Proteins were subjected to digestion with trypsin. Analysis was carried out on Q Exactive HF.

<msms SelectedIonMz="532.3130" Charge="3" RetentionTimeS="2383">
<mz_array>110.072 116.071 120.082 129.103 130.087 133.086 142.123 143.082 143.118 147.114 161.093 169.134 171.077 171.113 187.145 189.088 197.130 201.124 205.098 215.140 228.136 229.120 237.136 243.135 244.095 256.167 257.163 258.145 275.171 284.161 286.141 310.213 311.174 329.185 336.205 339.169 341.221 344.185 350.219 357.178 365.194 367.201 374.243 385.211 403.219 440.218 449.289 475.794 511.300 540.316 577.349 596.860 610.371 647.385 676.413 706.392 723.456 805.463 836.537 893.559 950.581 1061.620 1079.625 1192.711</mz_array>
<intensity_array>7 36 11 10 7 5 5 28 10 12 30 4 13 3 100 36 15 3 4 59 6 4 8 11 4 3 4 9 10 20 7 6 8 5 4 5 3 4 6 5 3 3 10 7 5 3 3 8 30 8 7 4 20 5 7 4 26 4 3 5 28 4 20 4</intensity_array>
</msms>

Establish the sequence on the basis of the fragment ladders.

With a charge of 3+, the precursor at m/z 532.3130 amounts to 1593.917 Da as a neutral molecule.

y ions, from the C-terminus, starting at water plus a proton (19.018):
y1 147.114: +128.096 = K
y2 275.171: +128.057 = Q
y3 374.243: +99.072 = V
y4 511.300: +137.057 = H
y5 610.371: +99.071 = V
y6 723.456: +113.085 = L/I
y7 836.537: +113.081 = L/I
y8 893.559: +57.022 = G
y9 950.581: +57.022 = G
y10 1079.625: +129.044 = E
y11 1192.711: +113.086 = L/I
MH+ - last y ion: 402.21 = an unread stretch

In the b series, reading runs from the N-terminus and begins at a proton (1.007):
b2 189.088: +188.081 = maybe G + M, or S + T; order not shown
b4 403.219: +214.131 = maybe L/I + T; order not shown

Reading, N- to C-terminus: {188.081}{214.131}LEGGLLVHVQK (unresolved stretches are given as masses). Read L as L or I.

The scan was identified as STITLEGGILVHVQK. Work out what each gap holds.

188.081 = ST (calculated 188.080)
214.131 = IT (calculated 214.132)
The whole peptide comes to 1593.909 Da, against 1593.917 measured.

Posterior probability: 0.99
Ions assigned: y1 (147.114), y2 (275.171), y3 (374.243), y4 (511.300), y5 (610.371), y6 (723.456), y7 (836.537), y8 (893.559), y9 (950.581), y9^2+ (475.794), y10 (1079.625), y10^2+ (540.316), y11 (1192.711), y11^2+ (596.860), y12^2+ (647.385), b2 (189.088), b4 (403.219), y1-18 (129.103), y1-17 (130.087), y2-18 (257.163), y2-17 (258.145), y10-18 (1061.620), b2-18 (171.077), b3-18 (284.161), b4-18 (385.211), a2 (161.093), internal GI-28 (143.118), internal GI (171.113), internal TI-28 (187.145), internal TI-18 (197.130), internal TI (215.140), internal VQ (228.136), internal VH (237.136), internal LE (243.135), internal EGG (244.095), internal VHV (336.205), internal GGIL (341.221), internal TLE (344.185), internal LVH (350.219), internal LEGG (357.178), internal HVQ (365.194), internal LVHV (449.289), immonium H (110.072)